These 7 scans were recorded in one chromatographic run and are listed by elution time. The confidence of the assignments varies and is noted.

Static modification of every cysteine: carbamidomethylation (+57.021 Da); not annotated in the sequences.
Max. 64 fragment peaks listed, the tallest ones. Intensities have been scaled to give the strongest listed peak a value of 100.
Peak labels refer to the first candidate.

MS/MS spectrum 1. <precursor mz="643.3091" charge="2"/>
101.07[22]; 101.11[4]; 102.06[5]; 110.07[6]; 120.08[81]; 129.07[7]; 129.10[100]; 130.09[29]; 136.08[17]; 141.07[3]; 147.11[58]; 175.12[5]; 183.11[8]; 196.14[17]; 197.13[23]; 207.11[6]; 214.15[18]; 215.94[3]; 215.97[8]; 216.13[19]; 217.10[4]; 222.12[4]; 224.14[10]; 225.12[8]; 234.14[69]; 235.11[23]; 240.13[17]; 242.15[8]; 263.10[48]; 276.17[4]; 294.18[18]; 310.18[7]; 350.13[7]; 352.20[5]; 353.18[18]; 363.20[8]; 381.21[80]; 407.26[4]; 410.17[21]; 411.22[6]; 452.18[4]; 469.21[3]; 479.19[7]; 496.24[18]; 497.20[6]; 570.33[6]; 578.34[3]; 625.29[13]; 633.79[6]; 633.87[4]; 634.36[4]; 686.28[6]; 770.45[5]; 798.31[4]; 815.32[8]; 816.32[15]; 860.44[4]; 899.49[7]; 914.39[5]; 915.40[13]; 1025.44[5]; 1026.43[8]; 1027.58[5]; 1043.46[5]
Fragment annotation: 147.11 y1 +K, 310.18 y2 +Y, 411.22 y3 +T, 686.28 y5 +CD, 815.32 y6 +E, 914.39 y7 +V, 242.15 b2 +QL, 129.10 y1-H2O, 130.09 y1-NH3, 224.14 b2-H2O, 225.12 b2-NH3, 352.20 b3-H2O, 353.18 b3-NH3, 101.07 a1, 214.15 a2, 101.11 immonium K, 102.06 immonium E, 136.08 immonium Y, 816.32 y6 iso1, 915.40 y7 iso1
Match: QLQVECDTYK at M+2 (90%)

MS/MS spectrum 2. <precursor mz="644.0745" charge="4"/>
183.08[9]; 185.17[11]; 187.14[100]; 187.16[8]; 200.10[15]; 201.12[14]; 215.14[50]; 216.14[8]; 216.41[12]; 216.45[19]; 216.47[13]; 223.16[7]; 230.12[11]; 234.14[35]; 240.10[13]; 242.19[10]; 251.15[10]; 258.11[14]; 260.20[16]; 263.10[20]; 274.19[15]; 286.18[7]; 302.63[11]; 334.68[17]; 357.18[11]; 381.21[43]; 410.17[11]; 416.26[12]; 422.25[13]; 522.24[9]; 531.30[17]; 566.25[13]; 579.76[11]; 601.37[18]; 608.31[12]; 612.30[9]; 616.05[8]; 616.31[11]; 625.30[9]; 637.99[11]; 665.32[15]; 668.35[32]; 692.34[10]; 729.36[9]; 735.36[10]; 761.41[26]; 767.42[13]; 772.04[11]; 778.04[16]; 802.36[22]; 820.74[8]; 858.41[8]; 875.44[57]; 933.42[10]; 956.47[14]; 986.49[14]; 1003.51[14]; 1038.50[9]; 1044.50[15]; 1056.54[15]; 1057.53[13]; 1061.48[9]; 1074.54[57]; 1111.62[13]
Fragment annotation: 986.49 y16^2, 802.36 b8, 201.12 a2
Match: DLGNISSDIQDLQIRSMNMHQR at M+2 (45%); anything else (55%)

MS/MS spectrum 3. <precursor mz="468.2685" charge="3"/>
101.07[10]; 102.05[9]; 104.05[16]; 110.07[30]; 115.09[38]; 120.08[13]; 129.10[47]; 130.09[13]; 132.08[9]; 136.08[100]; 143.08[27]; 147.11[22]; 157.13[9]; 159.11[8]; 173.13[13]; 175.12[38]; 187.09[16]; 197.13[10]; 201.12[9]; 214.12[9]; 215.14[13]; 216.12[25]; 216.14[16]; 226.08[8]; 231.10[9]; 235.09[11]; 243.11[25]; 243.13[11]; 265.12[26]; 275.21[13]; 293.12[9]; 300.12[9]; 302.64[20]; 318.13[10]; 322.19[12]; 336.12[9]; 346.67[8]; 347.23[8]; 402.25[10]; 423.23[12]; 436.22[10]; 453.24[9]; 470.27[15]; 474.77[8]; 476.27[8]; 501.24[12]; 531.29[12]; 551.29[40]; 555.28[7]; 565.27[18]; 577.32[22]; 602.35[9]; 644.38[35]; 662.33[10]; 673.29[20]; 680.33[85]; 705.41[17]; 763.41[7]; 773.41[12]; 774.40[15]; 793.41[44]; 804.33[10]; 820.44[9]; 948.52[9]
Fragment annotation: 147.11 y1 +K, 347.23 y3 +SI, 476.27 y4 +E, 577.32 y5 +T, 763.41 y7 +SV, 820.44 y8 +G, 531.29 y10^2 +QI, 470.27 b4, 129.10 y1-H2O, 130.09 y1-NH3, 453.24 b4-NH3, 101.07 immonium Q, 102.05 immonium E
Match: KVNQIGSVTESIK (90%)

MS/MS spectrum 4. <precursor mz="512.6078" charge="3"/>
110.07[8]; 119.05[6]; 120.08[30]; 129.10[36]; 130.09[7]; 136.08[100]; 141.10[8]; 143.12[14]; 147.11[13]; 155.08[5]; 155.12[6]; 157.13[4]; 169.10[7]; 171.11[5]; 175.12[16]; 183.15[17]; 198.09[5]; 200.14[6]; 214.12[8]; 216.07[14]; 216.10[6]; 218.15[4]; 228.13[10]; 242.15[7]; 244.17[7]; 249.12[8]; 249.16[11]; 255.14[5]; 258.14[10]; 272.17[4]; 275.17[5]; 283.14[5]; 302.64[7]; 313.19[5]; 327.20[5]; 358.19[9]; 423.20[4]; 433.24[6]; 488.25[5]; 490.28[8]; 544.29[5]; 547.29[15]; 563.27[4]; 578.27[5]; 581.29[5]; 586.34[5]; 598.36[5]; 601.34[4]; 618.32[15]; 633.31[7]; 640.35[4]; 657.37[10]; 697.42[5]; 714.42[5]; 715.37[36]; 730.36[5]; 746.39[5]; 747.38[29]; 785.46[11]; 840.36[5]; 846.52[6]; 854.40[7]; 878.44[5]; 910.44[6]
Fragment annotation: 147.11 y1 +K, 275.17 y2 +Q, 433.24 y4 +GT, 547.29 y5 +N, 618.32 y6 +A, 715.37 y7 +P, 358.19 y7^2, 878.44 y8 +Y, 586.34 b5, 657.37 b6 +A, 129.10 y1-H2O, 130.09 y1-NH3, 258.14 y2-NH3, 640.35 b6-NH3, 283.14 int PAN, 327.20 int VNI, 136.08 immonium Y
Match: MKVNIAYPANGTQK at M+1 (99%)

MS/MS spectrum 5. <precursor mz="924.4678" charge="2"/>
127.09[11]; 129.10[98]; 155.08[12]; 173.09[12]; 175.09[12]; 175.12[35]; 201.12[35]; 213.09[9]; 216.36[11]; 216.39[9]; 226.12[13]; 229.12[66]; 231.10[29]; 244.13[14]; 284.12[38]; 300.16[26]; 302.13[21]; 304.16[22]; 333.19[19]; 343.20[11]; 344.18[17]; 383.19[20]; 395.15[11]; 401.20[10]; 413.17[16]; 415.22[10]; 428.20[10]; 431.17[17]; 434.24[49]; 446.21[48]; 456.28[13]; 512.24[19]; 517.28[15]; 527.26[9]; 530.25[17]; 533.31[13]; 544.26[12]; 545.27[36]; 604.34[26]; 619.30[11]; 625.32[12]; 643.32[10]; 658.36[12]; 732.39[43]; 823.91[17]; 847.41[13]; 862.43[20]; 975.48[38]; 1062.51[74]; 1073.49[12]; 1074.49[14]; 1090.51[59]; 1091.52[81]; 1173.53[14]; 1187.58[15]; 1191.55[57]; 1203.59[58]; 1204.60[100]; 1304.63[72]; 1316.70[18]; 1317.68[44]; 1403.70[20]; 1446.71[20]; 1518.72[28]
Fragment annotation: 175.12 y1 +R, 333.19 y3 +GT, 434.24 y4 +T, 533.31 y5 +V, 604.34 y6 +A, 862.43 y8 +EE, 1090.51 y10 +NN, 1203.59 y11 +L, 229.12 b2 +VE, 300.16 b3 +A, 401.20 b4 +T, 530.25 b5 +E, 1073.49 y10-NH3, 383.19 b4-H2O, 512.24 b5-H2O, 625.32 b6-H2O, 201.12 a2, 284.12 int EAT-H2O, 302.13 int EAT, 344.18 int TEI, 415.22 int ATEI, 431.17 int EATE, 1074.49 y10-NH3 iso1, 1091.52 y10 iso1, 1204.60 y11 iso1
Match: VEATEILNNEEAVTGTR at M+2 (99%)

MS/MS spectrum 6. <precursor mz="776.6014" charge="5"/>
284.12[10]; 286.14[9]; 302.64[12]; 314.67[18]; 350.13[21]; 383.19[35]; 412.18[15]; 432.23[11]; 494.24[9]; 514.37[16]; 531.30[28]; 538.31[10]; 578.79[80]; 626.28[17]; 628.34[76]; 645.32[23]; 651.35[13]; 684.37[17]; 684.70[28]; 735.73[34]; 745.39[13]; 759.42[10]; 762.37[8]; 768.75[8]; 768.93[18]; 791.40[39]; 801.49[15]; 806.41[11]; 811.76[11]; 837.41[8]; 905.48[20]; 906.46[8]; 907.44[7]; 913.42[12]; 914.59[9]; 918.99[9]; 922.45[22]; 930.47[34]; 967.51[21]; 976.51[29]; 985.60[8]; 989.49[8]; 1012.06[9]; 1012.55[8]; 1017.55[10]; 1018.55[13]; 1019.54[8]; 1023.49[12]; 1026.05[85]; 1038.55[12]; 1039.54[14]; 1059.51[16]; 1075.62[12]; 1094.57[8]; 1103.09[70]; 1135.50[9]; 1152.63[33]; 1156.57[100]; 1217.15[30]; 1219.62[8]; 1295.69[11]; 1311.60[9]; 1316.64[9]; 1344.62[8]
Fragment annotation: 432.23 y4, 531.30 y5 +V, 745.39 y7 +VD, 930.47 y9 +GQ, 1059.51 y10 +E, 1156.57 y11 +P, 578.79 y11^2, 1344.62 y13 +GM, 1075.62 b10, 538.31 b10^2, 918.99 b17^2, 976.51 b18^2 +D, 1026.05 b19^2 +V, 684.37 b19^3, 1103.09 b21^2 +PG, 735.73 b21^3, 1152.63 b22^2 +V, 768.75 b22^3, 1217.15 b23^2 +E, 811.76 b23^3, 967.51 b18-H2O^2, 1094.57 b21-NH3^2, 284.12 int PEG, 286.14 int EVG, 383.19 int PGVE, 412.18 int PEGQ, 626.28 int PEGQVD, 684.70 b19^3 iso1
Match: VKKPHVEVGTPEVEAHVDVPGVEVGMPEGQVDVGMPK at M+3 (90%)

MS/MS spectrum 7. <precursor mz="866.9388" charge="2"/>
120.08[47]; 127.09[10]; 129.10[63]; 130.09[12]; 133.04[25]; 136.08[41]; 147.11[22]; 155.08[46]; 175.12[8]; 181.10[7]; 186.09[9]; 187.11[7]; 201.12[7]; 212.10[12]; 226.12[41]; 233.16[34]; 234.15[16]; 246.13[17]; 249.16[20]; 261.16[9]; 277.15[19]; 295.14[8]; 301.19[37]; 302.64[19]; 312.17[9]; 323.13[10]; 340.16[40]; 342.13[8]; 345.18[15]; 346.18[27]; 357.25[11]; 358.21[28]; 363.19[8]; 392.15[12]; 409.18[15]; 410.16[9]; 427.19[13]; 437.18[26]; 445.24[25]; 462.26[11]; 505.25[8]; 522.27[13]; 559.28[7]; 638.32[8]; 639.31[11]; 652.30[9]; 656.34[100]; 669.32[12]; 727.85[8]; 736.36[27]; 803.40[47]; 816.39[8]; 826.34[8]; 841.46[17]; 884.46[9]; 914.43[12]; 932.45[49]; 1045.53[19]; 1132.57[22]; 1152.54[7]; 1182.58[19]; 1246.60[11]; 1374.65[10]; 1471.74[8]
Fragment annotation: 147.11 y1 +K, 301.19 y3 +PG, 445.24 y5 +SG, 559.28 y6 +N, 656.34 y7 +P, 803.40 y8 +F, 932.45 y9 +E, 1045.53 y10 +I, 1132.57 y11 +S, 1246.60 y12 +N, 736.36 y15^2 +PGA, 261.16 b2 +LF, 358.21 b3 +P, 129.10 y1-H2O, 130.09 y1-NH3, 187.11 y2-NH3, 638.32 y7-H2O, 639.31 y7-NH3, 914.43 y9-H2O, 727.85 y15-NH3^2, 233.16 a2, 127.09 int PG-CO, 155.08 int PG, 186.09 int AN, 201.12 int SI, 212.10 int PN, 226.12 int PGA, 340.16 int PGAN, 120.08 immonium F
Match: LFPGANSIEFPNSGPGK at M+1 (99%)

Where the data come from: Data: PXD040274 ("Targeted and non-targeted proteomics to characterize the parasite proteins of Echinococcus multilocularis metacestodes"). The analysed material came from Echinococcus multilocularis. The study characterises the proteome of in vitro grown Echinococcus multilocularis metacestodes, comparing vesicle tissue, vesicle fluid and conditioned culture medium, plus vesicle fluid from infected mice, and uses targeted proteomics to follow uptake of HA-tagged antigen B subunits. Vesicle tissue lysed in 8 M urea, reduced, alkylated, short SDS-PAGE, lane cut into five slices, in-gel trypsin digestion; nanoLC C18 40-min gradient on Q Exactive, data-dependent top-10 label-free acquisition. Conditions of this sample: material: metacestode vesicle tissue; method: nanoLC C18, Q Exactive, data-dependent label-free. Peptides were produced with trypsin as the protease. Note that fragmentation was by HCD.